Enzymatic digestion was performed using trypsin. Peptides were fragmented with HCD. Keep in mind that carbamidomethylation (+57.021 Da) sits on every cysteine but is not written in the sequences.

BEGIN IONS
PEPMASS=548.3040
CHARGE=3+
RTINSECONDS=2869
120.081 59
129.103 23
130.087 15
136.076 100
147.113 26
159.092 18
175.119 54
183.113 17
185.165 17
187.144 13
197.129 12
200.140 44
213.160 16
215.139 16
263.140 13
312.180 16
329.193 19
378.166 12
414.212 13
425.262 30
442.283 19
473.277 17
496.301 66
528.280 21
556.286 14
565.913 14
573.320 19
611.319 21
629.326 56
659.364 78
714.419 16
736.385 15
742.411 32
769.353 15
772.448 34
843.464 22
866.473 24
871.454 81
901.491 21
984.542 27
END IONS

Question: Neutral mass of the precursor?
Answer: Applying (m/z − 1.00728) × 3 yields 1641.890 Da.

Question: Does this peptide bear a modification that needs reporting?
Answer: No, there is none to report.

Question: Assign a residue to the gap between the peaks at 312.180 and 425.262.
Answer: The residue matching the gap of 113.082 is leucine or isoleucine (L/I), residue mass 113.084.

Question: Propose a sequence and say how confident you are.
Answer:
1. RLEETLELYALHR [confident, 99%]

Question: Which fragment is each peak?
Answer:
136.08  immonium Y
175.12  y1
187.14  int TL-CO
197.13  int TL-H2O
215.14  int TL
312.18  y2
425.26  y3
496.30  y4
528.28  b4
611.32  b5-H2O
629.33  b5
659.36  y5
714.42  a6
742.41  b6
772.45  y6
843.46  a7
871.45  b7
901.49  y7
984.54  b8

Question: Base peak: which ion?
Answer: The ion immonium Y gives the peak at m/z 136.076; it corresponds to the immonium ion of tyrosine.

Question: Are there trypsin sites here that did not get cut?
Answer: Yes: after R1 (1 in all).

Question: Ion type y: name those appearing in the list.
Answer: y1, y2, y3, y4, y5, y6 and y7.